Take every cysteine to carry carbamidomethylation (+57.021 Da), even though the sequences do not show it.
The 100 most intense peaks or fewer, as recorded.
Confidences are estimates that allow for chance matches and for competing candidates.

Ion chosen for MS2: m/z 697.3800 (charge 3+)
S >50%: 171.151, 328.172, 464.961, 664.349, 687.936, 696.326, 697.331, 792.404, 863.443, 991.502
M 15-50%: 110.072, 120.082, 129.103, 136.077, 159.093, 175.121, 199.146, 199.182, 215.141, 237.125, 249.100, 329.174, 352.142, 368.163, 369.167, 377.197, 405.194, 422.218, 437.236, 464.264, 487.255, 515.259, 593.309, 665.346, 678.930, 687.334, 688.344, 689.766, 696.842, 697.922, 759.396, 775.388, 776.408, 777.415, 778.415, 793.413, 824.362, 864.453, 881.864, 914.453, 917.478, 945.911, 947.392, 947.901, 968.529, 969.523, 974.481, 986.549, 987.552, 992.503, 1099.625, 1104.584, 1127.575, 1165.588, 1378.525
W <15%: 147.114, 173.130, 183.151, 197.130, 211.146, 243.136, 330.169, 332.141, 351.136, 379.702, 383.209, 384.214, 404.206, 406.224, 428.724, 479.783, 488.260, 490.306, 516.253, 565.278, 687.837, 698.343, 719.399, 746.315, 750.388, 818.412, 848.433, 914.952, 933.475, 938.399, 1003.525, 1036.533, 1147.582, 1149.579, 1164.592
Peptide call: QHGVPLSGPLIQAQAEAFAR - 99%
Modifications: none; Molecular formula: C93H148N28O27; Monoisotopic mass: 2089.1069 Da; Precursor mass error: +5.4 ppm; Explained intensity: 43%; Bond coverage: 11 of 19; Organism: Homo sapiens; Precursor neutral mass: 2089.118 Da
Identified fragments:
immonium H 110.07
immonium F 120.08
y1 175.12
int(PL-CO) 183.15
int(VP) 197.13
int(PL) 211.15
b2-NH3 249.10
b8-H2O 2+ 379.70
b4-H2O 404.21
b4-NH3 405.19
b4 422.22
b9-NH3 2+ 428.72
b9 2+ 437.24
y4 464.26
y9-H2O 2+ 487.26
y5 593.31
y6 664.35
y6 13C 665.35
y7-NH3 775.39
b8 776.41
b8 13C 777.42
b8 13C2 778.42
y7 792.40
y7 13C 793.41
y8 863.44
y8 13C 864.45
b10-H2O 968.53
b10-NH3 969.52
y9-NH3 974.48
b10 986.55
b10 13C 987.55
y9 991.50
y9 13C 992.50
b11 1099.63
y10 1104.58

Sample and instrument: Biological source: Homo sapiens. Digestion protease: trypsin. The peptide ions were fragmented by HCD.